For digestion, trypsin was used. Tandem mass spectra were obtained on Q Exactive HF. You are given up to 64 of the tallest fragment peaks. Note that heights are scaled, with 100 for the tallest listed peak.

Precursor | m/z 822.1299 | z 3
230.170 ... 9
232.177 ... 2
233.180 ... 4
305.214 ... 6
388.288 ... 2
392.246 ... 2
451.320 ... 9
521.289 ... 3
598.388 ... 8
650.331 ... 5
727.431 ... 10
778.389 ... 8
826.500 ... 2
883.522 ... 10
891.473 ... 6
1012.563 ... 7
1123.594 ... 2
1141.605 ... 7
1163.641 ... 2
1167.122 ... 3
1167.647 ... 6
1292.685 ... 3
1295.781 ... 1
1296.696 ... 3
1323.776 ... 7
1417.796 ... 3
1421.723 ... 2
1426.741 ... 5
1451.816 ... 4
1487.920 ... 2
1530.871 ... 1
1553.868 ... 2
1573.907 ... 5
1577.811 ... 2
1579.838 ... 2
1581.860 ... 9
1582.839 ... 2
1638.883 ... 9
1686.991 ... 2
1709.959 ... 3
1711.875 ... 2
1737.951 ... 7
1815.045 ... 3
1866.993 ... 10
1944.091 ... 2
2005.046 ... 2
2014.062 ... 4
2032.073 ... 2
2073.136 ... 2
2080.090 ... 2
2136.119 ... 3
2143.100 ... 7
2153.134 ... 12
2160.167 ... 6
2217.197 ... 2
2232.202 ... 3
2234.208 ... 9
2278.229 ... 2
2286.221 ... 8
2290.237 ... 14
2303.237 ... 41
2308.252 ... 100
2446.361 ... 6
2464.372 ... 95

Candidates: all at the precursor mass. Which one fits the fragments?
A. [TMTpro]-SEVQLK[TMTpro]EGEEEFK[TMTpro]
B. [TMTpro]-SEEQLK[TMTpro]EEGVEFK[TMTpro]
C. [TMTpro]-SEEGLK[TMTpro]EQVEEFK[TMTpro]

[TMTpro]-SEEQLK[TMTpro]EEGVEFK[TMTpro] (B). Matched b and y ions per candidate: 10 for A, 23 for B and 12 for C.

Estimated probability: 99%
Fragment annotation:
m/z 305.214: intact tag
m/z 392.246: b1
m/z 451.320: y1
m/z 521.289: b2
m/z 598.388: y2
m/z 650.331: b3
m/z 727.431: y3
m/z 778.389: b4
m/z 826.500: y4
m/z 883.522: y5
m/z 891.473: b5
m/z 1012.563: y6
m/z 1123.594: y7-H2O
m/z 1141.605: y7
m/z 1295.781: a6
m/z 1323.776: b6
m/z 1553.868: a8
m/z 1573.907: y8
m/z 1581.860: b8
m/z 1638.883: b9
m/z 1686.991: y9
m/z 1709.959: a10
m/z 1737.951: b10
m/z 1815.045: y10
m/z 1866.993: b11
m/z 1944.091: y11
m/z 2014.062: b12
m/z 2073.136: y12
m/z 2464.372: parent